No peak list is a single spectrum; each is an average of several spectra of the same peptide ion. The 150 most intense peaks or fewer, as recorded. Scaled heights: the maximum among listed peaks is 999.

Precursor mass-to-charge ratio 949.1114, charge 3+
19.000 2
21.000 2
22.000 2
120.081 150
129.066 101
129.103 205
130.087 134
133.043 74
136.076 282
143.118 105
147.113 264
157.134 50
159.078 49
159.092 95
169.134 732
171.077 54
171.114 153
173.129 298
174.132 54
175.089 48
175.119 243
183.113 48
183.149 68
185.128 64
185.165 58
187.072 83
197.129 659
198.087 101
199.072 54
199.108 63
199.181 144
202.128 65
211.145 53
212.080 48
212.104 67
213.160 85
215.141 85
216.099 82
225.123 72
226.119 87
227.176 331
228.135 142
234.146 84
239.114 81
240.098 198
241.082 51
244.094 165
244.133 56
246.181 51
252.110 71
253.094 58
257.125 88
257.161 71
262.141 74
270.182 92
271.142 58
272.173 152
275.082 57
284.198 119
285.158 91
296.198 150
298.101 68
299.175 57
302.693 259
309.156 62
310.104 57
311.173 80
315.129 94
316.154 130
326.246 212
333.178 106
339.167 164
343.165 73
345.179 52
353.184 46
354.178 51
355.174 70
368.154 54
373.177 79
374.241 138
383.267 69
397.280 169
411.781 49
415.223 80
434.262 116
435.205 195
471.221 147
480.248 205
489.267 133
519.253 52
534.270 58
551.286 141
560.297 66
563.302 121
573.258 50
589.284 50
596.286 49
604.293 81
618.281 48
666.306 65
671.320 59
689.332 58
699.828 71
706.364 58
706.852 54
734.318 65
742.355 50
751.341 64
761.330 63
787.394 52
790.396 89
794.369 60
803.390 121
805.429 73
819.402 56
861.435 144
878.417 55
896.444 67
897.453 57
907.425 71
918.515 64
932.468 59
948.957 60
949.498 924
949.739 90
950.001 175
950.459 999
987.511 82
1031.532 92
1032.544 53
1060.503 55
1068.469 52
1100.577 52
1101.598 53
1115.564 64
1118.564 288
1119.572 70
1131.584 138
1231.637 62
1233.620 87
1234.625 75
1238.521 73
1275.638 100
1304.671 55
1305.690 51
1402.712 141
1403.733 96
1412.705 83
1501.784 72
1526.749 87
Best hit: QQVYSYC(cam)NEQLQAGEEIELESLSK - 0.90
PTMs: carbamidomethylation on C7 | Molecular formula: C121H189N31O46S | Explained intensity: 14% | Order not shown by the fragments: V3-Y4, S5-Q12, G14-E16, E18-L19, S21-L22
Explained peaks:
imm. Y	136.076
y1	147.113
y1-H2O	129.103
b2-NH3	240.098
b3-NH3	339.167
y1-NH3	130.087
y5	563.302
y4	434.262
b2	257.125
y11	1233.620
y2	234.146
b2-H2O	239.114
y11 isotope	1234.625
imm. C(cam)	133.043
y7	805.429
b6-H2O	751.341
y8	918.515
y12	1304.671
b4	519.253
y12 isotope	1305.690

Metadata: Species: Escherichia coli. MS/MS fragmentation: HCD.